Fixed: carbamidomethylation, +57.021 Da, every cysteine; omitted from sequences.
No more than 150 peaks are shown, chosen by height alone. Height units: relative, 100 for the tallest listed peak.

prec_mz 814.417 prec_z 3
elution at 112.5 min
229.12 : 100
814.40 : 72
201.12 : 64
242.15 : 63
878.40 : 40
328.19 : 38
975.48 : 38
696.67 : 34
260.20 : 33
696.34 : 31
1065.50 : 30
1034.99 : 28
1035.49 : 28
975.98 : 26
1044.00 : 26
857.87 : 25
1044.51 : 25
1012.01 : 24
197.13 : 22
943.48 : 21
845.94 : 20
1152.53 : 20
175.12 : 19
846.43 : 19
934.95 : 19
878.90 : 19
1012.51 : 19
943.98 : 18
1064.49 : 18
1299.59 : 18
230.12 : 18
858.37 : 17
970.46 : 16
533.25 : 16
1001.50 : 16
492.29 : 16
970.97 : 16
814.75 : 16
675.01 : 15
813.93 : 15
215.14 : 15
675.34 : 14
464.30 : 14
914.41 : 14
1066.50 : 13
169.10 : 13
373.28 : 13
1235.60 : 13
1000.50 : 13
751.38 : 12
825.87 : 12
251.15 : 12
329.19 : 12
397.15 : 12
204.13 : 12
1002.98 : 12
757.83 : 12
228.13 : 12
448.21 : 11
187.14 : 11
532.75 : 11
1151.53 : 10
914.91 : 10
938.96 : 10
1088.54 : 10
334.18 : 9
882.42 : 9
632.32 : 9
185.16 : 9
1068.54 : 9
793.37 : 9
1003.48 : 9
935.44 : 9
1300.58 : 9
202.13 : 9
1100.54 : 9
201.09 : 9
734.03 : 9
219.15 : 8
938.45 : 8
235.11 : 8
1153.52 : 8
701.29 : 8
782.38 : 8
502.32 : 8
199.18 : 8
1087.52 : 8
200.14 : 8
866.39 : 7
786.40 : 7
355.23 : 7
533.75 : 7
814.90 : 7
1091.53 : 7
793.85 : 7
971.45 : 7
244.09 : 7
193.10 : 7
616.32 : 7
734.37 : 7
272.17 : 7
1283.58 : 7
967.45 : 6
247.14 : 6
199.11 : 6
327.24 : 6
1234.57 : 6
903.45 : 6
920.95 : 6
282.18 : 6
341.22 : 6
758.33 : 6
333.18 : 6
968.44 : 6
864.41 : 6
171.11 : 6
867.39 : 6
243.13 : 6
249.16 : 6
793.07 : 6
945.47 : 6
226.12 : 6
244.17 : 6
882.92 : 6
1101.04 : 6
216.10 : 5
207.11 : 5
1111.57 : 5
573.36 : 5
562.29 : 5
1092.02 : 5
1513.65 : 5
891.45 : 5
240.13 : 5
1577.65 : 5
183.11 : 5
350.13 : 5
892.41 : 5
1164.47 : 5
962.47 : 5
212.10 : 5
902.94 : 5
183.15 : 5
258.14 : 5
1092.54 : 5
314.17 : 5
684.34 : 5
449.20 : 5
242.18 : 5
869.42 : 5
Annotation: 260.20: y2, 373.28: y3, 187.14: y3++, 502.32: y4, 573.36: y5, 845.94: y14++, 903.45: y15++, 975.48: y17++, 1044.00: y18++, 1100.54: y19++, 734.03: y19+++, 242.15: b3, 355.23: b4, 492.29: b5, 751.38: b8, 878.40: b16++, 934.95: b17++, 970.46: b18++, 1034.99: b19++, 1091.53: b20++, 938.45: y16-NH3++, 943.48: y17-CH4SO++, 1012.01: y18-CH4SO++, 1068.54: y19-CH4SO++, 327.24: a4, 464.30: a5, 314.17: int. LAE, 397.15: int. HGSD, 734.37: y19+++ isotope, 878.90: b16++ isotope, 943.98: y17-CH4SO++ isotope, 970.97: b18++ isotope, 975.98: y17++ isotope, 1012.51: y18-CH4SO++ isotope, 1035.49: b19++ isotope, 1044.51: y18++ isotope, 1092.02: b20++ isotope, 1101.04: y19++ isotope
Ranked matches:
- AAVIHGSDLREM(ox)SEDQLAEIIK (very likely)
Chemical formula: C103H173N29O37S | Theoretical neutral mass: 2440.2268 Da | Backbone bonds with an ion: 10 of 21 | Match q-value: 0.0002 | Source protein: Sodium/potassium-transporting ATPase subunit alpha (eat-6, Q27461) | Residues: 635-656 | Neutral mass: 2440.229 Da | Residues the ladder does not order: A1-V3, G6-S7, L9-Q16, I21-K22
Further peaks fit a co-eluting peptide: DLVFSPTSM(ox)AIDEGK [z=2] - 204.13: y2, 229.12: b2, 328.19: b3, 333.18: y3, 448.21: y4, 562.29: b5, 866.39: y8, 967.45: y9, 1064.49: y10, 1065.50: b10, 1151.53: y11

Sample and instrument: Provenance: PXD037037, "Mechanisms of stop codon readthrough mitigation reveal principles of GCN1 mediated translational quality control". Organisms in this study: Caenorhabditis elegans and Homo sapiens. The protease used was trypsin. Instrument used: Q Exactive HF. Fragmentation used: HCD.